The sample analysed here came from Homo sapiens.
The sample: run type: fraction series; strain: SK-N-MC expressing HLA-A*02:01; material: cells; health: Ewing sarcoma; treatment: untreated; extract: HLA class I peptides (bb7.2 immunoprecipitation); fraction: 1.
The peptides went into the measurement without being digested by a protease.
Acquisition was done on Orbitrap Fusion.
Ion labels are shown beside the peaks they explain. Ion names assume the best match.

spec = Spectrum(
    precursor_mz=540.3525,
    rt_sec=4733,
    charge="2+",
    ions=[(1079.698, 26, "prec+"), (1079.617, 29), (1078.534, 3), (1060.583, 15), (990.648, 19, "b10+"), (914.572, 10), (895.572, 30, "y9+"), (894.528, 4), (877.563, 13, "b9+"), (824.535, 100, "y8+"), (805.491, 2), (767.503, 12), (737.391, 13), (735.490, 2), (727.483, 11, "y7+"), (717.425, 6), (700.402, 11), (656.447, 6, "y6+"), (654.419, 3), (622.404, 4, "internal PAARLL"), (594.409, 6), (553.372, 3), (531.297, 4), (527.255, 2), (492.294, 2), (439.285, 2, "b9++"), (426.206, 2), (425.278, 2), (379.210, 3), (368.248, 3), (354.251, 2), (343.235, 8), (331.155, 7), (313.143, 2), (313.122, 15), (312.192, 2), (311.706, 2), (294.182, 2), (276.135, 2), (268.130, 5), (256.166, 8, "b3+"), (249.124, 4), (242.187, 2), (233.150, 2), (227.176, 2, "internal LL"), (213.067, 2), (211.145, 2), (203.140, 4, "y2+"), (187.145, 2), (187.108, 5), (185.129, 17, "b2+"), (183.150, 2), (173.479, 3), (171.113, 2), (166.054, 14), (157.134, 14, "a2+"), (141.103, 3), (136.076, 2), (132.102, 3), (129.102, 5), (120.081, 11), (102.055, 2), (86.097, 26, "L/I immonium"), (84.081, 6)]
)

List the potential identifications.
ALAPAARLLLA (confidence 0.99)
Another precursor seems to contribute: KLTPITIFM(+15.99), charge 2, m/z 540.31; its peaks: 166.054 is y1+, 242.187 is b2+, 313.122 is y2+, 343.235 is b3+, 426.206 is y3+, 527.255 is y4+, 553.372 is b5+, 654.419 is b6+, 737.391 is y6+, 767.503 is b7+, 914.572 is b8+